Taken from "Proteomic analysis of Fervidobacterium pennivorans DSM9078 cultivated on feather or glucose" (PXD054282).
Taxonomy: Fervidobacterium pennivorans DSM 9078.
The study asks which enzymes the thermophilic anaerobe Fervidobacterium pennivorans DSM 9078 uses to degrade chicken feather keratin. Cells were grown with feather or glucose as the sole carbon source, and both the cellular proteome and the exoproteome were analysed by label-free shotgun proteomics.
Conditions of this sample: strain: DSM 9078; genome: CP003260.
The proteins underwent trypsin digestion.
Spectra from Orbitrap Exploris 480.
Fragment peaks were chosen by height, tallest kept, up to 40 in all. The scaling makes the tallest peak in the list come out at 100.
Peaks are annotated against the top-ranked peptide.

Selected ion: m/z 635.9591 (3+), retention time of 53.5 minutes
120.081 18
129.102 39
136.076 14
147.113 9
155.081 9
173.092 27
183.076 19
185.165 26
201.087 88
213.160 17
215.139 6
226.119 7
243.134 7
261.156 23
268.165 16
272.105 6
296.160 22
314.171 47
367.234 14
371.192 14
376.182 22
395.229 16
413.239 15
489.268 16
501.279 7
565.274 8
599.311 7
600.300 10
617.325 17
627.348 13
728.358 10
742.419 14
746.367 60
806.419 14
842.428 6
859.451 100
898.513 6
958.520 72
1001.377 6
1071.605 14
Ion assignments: y4 = 565.274 | y7 +GAI = 806.419 | b2 +C[+39.9949]K = 272.105 | b8 = 1001.377 | y4-CH4SO = 501.279 | y7-CH4SO = 742.419 | y9-CH4SO = 898.513 | Imm-F = 120.081 | Imm-Y = 136.076
Peptide: C[+39.9949]KTTC[+57.0215]YFGVGAIDKM[+15.9949]R
Chance of being right: 0.40
Competing matches: none found